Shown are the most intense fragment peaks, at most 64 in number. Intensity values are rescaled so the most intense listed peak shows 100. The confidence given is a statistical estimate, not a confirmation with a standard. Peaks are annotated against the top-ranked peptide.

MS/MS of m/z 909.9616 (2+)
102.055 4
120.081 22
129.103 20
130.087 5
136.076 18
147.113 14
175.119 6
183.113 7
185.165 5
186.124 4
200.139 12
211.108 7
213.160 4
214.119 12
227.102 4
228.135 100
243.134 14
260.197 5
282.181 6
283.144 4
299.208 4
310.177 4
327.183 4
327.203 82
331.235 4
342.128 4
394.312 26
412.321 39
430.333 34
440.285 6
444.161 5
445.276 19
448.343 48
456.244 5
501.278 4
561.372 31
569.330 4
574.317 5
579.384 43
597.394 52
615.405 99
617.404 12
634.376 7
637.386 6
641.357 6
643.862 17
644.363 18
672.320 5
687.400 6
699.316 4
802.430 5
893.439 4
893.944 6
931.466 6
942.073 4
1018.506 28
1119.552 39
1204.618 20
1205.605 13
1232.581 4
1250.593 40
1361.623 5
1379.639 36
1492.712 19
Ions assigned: 147.113: y1 +K, 260.197: y2 +L, 331.235: y3 +A, 445.276: y4 +N, 574.317: y5 +E, 687.400: y6 +L, 802.430: y7 +D, 931.466: y8 +E, 1018.506: y9 +S, 1119.552: y10 +T, 1250.593: y11 +M, 1379.639: y12 +E, 1492.712: y13 +L, 228.135: b2 +LN, 327.203: b3 +V, 440.285: b4 +L, 569.330: b5 +E, 129.103: y1-H2O, 130.087: y1-NH3, 1232.581: y11-H2O, 1361.623: y12-H2O, 211.108: b2-NH3, 310.177: b3-NH3, 200.139: a2, 299.208: a3, 185.165: internal VL-CO, 186.124: internal NV-CO, 213.160: internal VL, 214.119: internal NV, 243.134: internal LE, 456.244: internal NVLE, 102.055: imm E
Best match: LNVLEMTSEDLENALK (99%)
Modifications: none
Formula: C77H131N19O29S
Calculated mass: 1817.9081 Da
Error: +0.3 ppm
Matched intensity: 48%
Backbone bonds with an ion: 14 of 15
Neutral mass: 1817.909 Da

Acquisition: organism=Homo sapiens. Sample details: material: kidney tissue; method: LC-MS/MS, Q Exactive HF. MS2 fragmentation method: HCD.